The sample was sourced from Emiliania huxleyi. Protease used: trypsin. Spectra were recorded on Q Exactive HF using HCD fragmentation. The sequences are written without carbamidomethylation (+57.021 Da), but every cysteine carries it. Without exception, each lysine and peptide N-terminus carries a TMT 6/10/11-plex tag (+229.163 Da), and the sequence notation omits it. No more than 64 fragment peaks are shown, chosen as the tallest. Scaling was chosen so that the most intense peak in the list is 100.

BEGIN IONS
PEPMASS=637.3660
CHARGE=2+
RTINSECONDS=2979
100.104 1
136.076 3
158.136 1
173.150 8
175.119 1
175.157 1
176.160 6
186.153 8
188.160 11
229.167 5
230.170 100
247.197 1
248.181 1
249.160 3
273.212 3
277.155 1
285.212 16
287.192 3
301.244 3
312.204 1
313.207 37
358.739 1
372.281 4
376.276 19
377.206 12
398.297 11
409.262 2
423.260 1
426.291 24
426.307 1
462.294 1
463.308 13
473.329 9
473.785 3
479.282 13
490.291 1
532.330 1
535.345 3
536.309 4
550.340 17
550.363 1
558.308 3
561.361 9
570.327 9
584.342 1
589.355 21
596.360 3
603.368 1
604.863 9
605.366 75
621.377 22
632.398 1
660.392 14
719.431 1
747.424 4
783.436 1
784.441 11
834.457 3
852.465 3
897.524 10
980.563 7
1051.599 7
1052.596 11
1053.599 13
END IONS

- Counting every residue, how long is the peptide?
  7 residues in total.

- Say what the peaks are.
  imm(Y) at 136.076, intact tag at 230.170, y1 at 376.276, b1 at 377.206, b2-CH4SO at 426.291, a2 at 462.294, y2 at 463.308, b2 at 490.291, y3-H2O at 532.330, y3 at 550.340, b3-CH4SO at 589.355, y4-H2O at 603.368, p-CH4SO++ at 605.366, y4 at 621.377, b4-CH4SO at 660.392, b5-CH4SO at 747.424, y5 at 784.441, b6-CH4SO at 834.457, y6 at 897.524

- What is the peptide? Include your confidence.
  * M[+15.9949]LYASSK | confident

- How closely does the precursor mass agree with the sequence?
  The theoretical m/z is 637.3650, which gives an error of +1.6 ppm.